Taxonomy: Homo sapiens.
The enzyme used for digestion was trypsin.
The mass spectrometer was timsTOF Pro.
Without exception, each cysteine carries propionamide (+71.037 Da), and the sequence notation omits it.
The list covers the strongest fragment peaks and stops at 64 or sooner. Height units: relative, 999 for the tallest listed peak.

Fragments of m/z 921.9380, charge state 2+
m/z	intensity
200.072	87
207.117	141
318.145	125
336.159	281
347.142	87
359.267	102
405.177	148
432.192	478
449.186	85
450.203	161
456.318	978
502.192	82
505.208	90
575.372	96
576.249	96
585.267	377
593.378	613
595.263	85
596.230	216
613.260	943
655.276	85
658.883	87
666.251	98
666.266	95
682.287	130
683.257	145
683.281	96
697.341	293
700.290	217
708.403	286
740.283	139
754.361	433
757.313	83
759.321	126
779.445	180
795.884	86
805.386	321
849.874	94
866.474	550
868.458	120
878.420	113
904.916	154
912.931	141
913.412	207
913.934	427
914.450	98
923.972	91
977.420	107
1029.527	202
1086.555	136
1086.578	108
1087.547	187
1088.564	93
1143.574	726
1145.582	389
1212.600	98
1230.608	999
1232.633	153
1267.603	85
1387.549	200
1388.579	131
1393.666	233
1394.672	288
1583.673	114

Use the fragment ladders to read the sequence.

Precursor: m/z 921.9380; charge: 2+; neutral mass: 1841.861 Da.

y-ion ladder, read starting at the C-terminus, from H2O plus a proton (19.018):
y ion 359.267: +340.249 = residues not identified by this step
y ion 456.318: +97.051 = P
y ion 593.378: +137.060 = H
y ion 708.403: +115.025 = D
y ion 779.445: +71.042 = A
y ion 866.474: +87.029 = S
y ion 1029.527: +163.053 = Y
y ion 1086.555: +57.028 = G
y ion 1143.574: +57.019 = G
y ion 1230.608: +87.034 = S
y ion 1393.666: +163.058 = Y
Going from the last y ion to the whole peptide (MH+): 449.20 = residues not identified by this step

For the b series, read from the N-terminus and start from a proton (1.007):
b ion 336.159: +335.152 = residues not identified by this step
b ion 450.203: +114.044 = N
b ion 613.260: +163.057 = Y
b ion 700.290: +87.030 = S
b ion 757.313: +57.023 = G
b ion 1387.549: +630.236 = residues not identified by this step
b ion 1583.673: +196.124 = a gap, perhaps P + V
Last b ion to MH+ minus water: 241.19 = a gap, perhaps K + L/I

The complement of y 359.267 lies 99.06 from b 1583.673: V

The steps fix [335.152 Da]NYSGGYSADHPV[241.19 Da], where a mass stands for residues that they leave open.

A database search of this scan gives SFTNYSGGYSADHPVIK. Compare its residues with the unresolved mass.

SFT accounts for the 335.152 gap (calc. 335.148).
IK accounts for the 241.19 gap (calc. 241.179).
Total: 1841.858 Da calculated, 1841.861 Da from the precursor.

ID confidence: high, 99%
Peaks accounted for:
359.267 y3
456.318 y4
593.378 y5
708.403 y6
779.445 y7
866.474 y8
1029.527 y9
1086.555 y10
1143.574 y11
1230.608 y12
1393.666 y13
697.341 y13++
754.361 y14++
878.420 y16++
336.159 b3
450.203 b4
613.260 b5
700.290 b6
757.313 b7
1387.549 b13
1583.673 b15
1212.600 y12-H2O
795.884 y15-H2O++
318.145 b3-H2O
432.192 b4-H2O
596.230 b5-NH3
682.287 b6-H2O
683.257 b6-NH3
740.283 b7-NH3
585.267 a5
912.931 prec-H2O++
913.412 prec-NH3++
1394.672 y13 13C